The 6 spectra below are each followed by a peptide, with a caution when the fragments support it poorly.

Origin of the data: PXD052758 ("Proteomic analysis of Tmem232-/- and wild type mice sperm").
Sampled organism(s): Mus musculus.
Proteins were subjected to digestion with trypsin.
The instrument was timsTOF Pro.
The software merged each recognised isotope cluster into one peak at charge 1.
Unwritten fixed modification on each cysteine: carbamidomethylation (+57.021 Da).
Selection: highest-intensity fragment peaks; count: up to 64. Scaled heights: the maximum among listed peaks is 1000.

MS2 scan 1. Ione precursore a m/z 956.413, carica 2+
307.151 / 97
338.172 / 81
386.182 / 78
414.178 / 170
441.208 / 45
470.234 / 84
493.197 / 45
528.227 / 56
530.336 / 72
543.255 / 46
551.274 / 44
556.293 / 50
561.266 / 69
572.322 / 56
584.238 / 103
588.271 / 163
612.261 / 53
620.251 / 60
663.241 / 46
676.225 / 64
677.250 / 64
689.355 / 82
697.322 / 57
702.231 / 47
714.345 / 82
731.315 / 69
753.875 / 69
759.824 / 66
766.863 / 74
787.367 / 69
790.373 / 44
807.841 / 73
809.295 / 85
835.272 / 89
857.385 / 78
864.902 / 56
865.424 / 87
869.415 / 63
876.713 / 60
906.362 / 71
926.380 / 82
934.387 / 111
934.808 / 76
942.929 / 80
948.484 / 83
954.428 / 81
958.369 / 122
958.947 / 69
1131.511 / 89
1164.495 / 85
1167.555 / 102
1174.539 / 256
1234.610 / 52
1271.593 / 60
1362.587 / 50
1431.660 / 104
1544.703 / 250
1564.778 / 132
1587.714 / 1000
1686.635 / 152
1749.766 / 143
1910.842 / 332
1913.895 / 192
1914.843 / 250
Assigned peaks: -
What it could be: unassigned

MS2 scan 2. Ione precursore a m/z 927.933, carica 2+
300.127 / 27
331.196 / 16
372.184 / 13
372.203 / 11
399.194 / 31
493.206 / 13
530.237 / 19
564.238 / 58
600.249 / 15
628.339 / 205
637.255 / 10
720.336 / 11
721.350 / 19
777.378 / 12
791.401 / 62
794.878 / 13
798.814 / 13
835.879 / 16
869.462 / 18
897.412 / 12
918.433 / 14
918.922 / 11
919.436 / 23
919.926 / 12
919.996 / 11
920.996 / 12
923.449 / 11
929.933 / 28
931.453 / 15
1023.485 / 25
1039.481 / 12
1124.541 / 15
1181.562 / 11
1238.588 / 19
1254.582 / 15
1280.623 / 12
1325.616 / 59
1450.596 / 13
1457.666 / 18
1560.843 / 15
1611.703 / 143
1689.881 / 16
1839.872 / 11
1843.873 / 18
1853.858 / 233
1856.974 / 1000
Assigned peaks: 331.196 y3; 720.336 y6; 1325.616 y11; 530.237 b5; 1611.703 b14; 918.922 precursor-H2O 2+
What it could be:
1) AMAQQVFMLDTQCSPK, toss-up, 55%
2) another sequence or form, toss-up, 45%

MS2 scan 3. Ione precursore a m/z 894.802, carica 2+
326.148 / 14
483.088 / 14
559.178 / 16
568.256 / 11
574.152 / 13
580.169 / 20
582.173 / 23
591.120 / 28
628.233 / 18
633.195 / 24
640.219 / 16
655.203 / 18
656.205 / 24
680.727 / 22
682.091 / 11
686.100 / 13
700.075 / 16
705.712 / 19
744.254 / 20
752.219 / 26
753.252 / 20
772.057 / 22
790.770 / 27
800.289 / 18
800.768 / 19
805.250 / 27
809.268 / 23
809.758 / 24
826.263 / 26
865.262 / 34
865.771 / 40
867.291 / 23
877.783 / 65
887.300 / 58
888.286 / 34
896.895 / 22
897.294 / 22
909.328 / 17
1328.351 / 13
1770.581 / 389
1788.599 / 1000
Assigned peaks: -
What it could be: no confident match

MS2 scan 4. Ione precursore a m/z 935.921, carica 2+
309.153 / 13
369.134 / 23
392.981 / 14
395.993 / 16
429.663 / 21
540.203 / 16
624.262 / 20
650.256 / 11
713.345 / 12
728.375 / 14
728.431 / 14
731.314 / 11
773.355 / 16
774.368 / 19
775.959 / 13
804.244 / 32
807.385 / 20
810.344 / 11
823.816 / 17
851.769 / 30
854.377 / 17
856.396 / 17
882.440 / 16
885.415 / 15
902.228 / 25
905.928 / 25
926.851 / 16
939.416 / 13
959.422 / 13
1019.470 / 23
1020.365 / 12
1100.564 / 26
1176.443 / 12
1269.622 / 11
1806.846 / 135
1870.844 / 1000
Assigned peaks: -
What it could be: no confident match

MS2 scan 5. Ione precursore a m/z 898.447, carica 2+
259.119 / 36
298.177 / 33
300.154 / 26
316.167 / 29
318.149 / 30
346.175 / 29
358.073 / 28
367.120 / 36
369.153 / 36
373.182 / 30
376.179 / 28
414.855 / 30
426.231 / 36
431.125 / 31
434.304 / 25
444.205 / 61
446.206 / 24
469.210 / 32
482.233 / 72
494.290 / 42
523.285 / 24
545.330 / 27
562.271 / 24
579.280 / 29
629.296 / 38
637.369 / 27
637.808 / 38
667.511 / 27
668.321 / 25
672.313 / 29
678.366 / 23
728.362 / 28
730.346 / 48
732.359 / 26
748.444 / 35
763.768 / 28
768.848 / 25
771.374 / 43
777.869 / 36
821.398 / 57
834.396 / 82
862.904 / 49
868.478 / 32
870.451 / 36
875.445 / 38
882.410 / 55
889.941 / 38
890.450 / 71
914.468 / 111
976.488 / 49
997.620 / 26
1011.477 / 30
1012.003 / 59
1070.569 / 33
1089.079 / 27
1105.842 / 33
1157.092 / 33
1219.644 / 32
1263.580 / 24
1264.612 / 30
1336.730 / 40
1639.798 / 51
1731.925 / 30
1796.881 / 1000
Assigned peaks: -
What it could be: no peptide assigned

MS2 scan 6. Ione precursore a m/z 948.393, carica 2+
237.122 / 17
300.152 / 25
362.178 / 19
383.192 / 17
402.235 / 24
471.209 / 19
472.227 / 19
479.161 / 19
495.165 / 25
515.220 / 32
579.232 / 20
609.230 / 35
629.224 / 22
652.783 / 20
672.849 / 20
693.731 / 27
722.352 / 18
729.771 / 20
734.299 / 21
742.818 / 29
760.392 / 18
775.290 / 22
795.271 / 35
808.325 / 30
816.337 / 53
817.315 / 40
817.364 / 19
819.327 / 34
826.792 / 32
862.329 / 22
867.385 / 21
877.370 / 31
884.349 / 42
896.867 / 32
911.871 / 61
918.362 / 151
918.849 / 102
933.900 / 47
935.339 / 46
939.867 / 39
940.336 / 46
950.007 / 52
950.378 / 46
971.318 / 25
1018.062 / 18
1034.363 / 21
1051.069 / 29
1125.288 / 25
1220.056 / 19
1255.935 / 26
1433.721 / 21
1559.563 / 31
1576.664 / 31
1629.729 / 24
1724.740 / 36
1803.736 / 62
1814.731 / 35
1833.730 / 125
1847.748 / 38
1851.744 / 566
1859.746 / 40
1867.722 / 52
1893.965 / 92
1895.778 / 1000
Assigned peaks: -
What it could be: none found